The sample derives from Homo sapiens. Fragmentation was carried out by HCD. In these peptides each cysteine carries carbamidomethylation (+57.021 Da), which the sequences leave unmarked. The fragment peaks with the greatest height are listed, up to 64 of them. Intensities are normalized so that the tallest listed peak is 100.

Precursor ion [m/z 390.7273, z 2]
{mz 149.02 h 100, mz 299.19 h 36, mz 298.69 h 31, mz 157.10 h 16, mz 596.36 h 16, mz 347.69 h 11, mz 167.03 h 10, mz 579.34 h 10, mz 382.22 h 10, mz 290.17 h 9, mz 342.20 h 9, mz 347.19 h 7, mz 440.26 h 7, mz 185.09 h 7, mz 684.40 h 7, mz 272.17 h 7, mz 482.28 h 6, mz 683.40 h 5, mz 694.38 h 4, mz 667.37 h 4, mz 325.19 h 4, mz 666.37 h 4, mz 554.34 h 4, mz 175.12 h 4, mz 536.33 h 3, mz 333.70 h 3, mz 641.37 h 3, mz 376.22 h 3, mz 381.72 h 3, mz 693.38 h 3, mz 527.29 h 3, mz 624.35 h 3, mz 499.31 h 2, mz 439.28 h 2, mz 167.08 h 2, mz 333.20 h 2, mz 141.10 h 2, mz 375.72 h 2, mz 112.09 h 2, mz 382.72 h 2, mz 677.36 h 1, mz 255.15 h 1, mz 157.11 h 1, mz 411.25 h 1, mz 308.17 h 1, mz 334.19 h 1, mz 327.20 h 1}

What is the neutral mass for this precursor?
Applying (m/z − 1.00728) × 2 yields 779.440 Da.

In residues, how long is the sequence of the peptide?
Residue count: 7.

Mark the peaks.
{"immonium R-NH3": 112.09, "a2": 157.10, "y1-H2O": 157.11, "b2-H2O": 167.08, "y1": 175.12, "b2": 185.09, "b5++": 255.15, "y2": 272.17, "y5-NH3++": 290.17, "y5++": 298.69, "y6-H2O++": 333.20, "y6++": 342.20, "parent-H2O++": 381.72, "y4": 440.26, "y5-NH3": 579.34, "y5": 596.36, "y6-NH3": 666.37, "y6": 683.40}

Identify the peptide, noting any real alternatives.
PSRPAPR, probability 95%